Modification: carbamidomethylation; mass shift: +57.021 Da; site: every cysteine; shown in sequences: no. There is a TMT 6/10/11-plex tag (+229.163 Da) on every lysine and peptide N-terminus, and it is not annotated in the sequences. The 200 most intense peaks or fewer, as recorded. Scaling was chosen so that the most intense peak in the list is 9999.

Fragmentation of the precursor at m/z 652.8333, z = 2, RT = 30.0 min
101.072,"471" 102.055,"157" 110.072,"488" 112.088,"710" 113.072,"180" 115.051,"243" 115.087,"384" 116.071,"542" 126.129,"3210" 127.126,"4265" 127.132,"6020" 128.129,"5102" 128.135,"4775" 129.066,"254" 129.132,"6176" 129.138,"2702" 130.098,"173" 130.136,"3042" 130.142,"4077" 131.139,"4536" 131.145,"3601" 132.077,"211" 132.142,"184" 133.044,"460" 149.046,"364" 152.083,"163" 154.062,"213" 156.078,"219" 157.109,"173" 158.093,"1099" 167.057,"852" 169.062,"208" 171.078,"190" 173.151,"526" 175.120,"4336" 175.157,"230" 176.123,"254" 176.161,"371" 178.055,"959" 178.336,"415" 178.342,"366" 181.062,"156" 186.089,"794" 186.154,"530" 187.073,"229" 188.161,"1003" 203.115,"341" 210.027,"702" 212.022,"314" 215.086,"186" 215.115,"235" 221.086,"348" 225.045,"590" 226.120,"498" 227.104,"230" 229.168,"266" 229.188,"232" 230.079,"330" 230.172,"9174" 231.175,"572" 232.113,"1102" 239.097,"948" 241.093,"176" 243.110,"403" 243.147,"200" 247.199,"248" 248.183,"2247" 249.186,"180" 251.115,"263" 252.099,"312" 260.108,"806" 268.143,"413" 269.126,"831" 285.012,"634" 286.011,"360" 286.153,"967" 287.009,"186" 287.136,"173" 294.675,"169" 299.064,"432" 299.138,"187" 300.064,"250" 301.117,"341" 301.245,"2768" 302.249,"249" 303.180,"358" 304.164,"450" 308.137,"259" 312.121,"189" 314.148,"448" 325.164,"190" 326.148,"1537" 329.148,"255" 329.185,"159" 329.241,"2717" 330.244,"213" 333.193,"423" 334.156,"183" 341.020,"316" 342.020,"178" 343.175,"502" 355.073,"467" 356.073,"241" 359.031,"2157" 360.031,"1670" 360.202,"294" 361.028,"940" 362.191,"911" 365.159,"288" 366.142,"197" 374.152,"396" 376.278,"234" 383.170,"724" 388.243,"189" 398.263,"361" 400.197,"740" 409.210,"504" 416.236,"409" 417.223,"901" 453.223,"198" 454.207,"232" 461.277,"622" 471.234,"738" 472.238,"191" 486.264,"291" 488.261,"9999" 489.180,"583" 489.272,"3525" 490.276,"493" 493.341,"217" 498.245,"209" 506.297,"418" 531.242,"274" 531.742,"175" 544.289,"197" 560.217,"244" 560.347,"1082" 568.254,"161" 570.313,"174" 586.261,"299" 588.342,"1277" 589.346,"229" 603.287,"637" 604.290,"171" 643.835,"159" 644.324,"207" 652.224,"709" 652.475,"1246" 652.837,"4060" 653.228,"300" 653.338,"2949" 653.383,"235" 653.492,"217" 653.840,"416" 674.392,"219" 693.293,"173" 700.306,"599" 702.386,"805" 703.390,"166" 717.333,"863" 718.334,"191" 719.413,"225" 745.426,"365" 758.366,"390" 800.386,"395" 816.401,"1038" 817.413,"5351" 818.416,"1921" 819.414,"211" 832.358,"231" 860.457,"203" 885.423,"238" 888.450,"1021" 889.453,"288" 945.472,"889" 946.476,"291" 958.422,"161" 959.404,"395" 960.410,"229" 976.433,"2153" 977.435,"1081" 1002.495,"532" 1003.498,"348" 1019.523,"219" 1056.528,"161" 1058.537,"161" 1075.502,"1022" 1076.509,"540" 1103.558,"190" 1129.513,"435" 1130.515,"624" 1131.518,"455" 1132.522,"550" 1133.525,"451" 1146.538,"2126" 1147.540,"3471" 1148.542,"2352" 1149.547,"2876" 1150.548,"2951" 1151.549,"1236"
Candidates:
1. VCVNDAGGQR | 99%
Modifications: only the fixed ones
Calculated mass: 1303.6506 Da
Mass error: +1.1 ppm
Share of listed intensity explained: 68%
Measured neutral mass: 1303.652 Da
Residues the ladder does not order: none
What each peak is: 488.261 = y5, 230.172 = cleaved tag, 129.132 = tag reporter, 127.132 = tag reporter, 817.413 = b5, 128.129 = tag reporter, 128.135 = tag reporter, 131.139 = tag reporter, 175.120 = y1, 127.126 = tag reporter, 130.142 = tag reporter, 652.837 = precursor 2+, 131.145 = tag reporter, 489.272 = b2, 126.129 = tag reporter, 130.136 = tag reporter, 653.338 = precursor 2+ 13C, 301.245 = a1, 329.241 = b1, 129.138 = tag reporter, 976.433 = y9, 818.416 = b5 13C, 588.342 = b3, 232.113 = internal-CV-CO, 158.093 = y1-NH3, 560.347 = a3, 977.435 = y9 13C, 816.401 = y8, 888.450 = b6, 286.153 = y2-NH3, 417.223 = y4, 945.472 = b7, 717.333 = y7, 260.108 = internal-CV, 702.386 = b4, 186.089 = internal-GQ, 400.197 = y4-NH3, 471.234 = y5-NH3, 112.088 = Imm-R-NH3, 603.287 = y6, 461.277 = a2, 700.306 = y7-NH3, 489.180 = internal-CVND, 231.175 = cleaved tag 13C, 1002.495 = b8, 343.175 = y3-NH3, 490.276 = b2 13C, 101.072 = Imm-Q, 133.044 = Imm-C(cam), 314.148 = internal-AGGQ, 653.840 = precursor 2+ 13C2, 243.110 = internal-GGQ, 374.152 = internal-CVN, 800.386 = b5-NH3, 959.404 = y9-NH3, 303.180 = y2, 1003.498 = b8 13C, 301.117 = internal-NDA, 230.079 = internal-ND, 586.261 = y6-NH3, 360.202 = y3, 946.476 = b7 13C, 889.453 = b6 13C, 329.148 = internal-VND, 129.066 = internal-AG, 176.123 = y1 13C, 302.249 = a1 13C, 115.051 = internal-GG, 187.073 = internal-DA, 960.410 = y9-NH3 13C, 589.346 = b3 13C, 674.392 = a4, 330.244 = b1 13C, 819.414 = b5 13C2, 644.324 = precursor-NH3 2+, 860.457 = a6, 718.334 = y7 13C, 472.238 = y5-NH3 13C, 132.142 = tag reporter 13C, 157.109 = y1-H2O, 604.290 = y6 13C, 703.390 = b4 13C, 958.422 = y9-H2O, 643.835 = precursor-H2O 2+

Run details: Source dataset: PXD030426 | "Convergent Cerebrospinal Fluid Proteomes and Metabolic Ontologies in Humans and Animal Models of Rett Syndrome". Organisms in this study: Homo sapiens and Rattus norvegicus. Enzymatic digestion was performed using trypsin. Data were collected with HCD fragmentation on Orbitrap Fusion Lumos.